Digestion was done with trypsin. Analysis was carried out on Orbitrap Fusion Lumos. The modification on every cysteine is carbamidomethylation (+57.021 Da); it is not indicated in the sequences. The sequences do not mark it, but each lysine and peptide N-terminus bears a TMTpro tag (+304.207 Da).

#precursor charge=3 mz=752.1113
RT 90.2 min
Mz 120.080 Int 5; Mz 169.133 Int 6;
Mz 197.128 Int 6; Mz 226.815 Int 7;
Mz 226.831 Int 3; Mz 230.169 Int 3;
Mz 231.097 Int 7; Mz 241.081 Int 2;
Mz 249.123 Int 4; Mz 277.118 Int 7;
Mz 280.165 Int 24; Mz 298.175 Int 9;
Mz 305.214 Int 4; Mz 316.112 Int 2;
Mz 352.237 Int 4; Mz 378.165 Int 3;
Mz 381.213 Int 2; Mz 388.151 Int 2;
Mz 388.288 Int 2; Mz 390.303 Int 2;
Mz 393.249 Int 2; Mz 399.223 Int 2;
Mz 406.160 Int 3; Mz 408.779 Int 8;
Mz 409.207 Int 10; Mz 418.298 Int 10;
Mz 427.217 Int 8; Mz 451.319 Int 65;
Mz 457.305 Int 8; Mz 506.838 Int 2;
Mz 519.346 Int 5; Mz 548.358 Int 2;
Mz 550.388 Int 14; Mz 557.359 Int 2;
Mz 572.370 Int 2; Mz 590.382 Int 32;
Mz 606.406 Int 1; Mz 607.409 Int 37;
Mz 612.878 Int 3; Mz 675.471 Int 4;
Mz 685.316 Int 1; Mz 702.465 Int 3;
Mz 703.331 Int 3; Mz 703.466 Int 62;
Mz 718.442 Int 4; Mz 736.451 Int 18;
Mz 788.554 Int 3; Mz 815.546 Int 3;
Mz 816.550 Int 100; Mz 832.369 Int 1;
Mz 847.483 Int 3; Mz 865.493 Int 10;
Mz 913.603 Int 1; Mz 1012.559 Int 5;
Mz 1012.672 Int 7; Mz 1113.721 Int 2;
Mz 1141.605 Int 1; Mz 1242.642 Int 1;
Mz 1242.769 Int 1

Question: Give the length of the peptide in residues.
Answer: Its length is 15 residues.

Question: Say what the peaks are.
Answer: 451.319 [y1]; 550.388 [y2]; 607.409 [y3]; 736.451 [y4]; 865.493 [y5]; 1012.559 [y6]; 1141.605 [y7]; 1242.642 [y8]; 418.298 [b1]; 519.346 [b2]; 590.382 [b3]; 703.466 [b4]; 816.550 [b5]; 913.603 [b6]; 1012.672 [b7]; 1113.721 [b8]; 1242.769 [b9]; 718.442 [y4-H2O]; 847.483 [y5-H2O]; 572.370 [b3-H2O]; 390.303 [a1]; 675.471 [a4]; 788.554 [a5]; 169.133 [internal PV-CO]; 197.128 [internal PV]; 231.097 [internal TE]; 249.123 [internal EF-CO]; 277.118 [internal EF]; 280.165 [internal PVT-H2O]; 298.175 [internal PVT]; 316.112 [internal EEG]; 378.165 [internal TEF]; 388.151 [internal EFE-H2O]; 406.160 [internal EFE]; 427.217 [internal PVTE]; 703.331 [internal PVTEFE]; 120.080 [immonium F]; 305.214 [whole tag]

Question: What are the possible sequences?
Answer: ITAILPVTEFEEGVK
Confidence in the match: 99%

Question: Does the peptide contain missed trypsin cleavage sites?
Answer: None.

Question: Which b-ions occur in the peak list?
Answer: b1, b2, b3, b4, b5, b6, b7, b8 and b9.

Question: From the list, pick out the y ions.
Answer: y1, y2, y3, y4, y5, y6, y7 and y8.